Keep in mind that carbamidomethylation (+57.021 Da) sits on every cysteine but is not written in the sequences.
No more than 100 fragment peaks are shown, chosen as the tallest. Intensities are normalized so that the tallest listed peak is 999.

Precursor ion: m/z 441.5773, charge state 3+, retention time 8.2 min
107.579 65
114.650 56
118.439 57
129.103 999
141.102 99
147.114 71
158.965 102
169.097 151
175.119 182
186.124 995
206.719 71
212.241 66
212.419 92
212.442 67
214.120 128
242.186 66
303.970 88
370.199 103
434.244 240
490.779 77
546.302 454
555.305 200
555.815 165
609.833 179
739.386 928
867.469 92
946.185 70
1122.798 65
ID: NVEIKPSDKHR
Match probability: 0.99
Could also be: none found
PTMs: none
Chemical formula: C56H95N19O18
Precursor error: -0.1 ppm
Explained intensity: 58%
Bond coverage: 6 of 10
Measured neutral mass: 1321.710 Da
Order not shown by the fragments: N1-V2, P6-S7, D8-H10
Annotated peaks:
* 186.124 = a2
* 739.386 = y6
* 546.302 = y9-H2O++
* 434.244 = y7++
* 555.305 = y4
* 175.119 = y1
* 214.120 = b2
* 370.199 = y6++
* 867.469 = y7
* 490.779 = y8++
* 242.186 = internal IK

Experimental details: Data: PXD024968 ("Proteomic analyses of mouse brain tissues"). The sample analysed here came from Mus musculus. Proteolytic enzyme: trypsin. The instrument in this experiment was Q Exactive HF; ions were fragmented by HCD.